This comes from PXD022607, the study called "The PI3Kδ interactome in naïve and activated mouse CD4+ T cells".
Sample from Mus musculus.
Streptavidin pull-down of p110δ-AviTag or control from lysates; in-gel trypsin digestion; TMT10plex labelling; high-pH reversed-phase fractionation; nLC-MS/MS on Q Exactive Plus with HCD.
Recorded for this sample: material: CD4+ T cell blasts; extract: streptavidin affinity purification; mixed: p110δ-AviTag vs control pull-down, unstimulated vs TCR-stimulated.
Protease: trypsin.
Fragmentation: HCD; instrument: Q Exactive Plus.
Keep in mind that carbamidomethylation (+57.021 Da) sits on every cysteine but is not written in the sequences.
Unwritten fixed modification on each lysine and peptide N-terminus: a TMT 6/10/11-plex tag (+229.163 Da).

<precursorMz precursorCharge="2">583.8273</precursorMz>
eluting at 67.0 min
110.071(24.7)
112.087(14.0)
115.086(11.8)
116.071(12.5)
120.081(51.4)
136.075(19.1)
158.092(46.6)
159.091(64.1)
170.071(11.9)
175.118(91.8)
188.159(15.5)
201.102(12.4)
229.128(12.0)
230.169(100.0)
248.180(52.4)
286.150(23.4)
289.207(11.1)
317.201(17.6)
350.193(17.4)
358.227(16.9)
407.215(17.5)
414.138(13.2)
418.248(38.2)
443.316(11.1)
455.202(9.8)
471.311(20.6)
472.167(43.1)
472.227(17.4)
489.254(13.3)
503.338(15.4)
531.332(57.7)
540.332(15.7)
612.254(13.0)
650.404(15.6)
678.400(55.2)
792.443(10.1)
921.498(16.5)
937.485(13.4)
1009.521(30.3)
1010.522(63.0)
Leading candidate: STLFWGAR (near certain)
Theoretical neutral mass: 1165.6447 Da; Precursor error: -4.0 ppm; Explained intensity: 59%; Bonds covered: 6 of 7; Measured neutral mass: 1165.640 Da; Order taken from the database: W5-G6
Annotation:
- R-NH3 immonium, 112.087
- F immonium, 120.081
- y1-NH3, 158.092
- W immonium, 159.091
- y1, 175.118
- y2-NH3, 229.128
- cleaved tag, 230.169
- y3-NH3, 286.150
- a1, 289.207
- b1, 317.201
- b2, 418.248
- y4-NH3, 472.227
- y4, 489.254
- a3, 503.338
- b3, 531.332
- a4, 650.404
- b4, 678.400
- b6, 921.498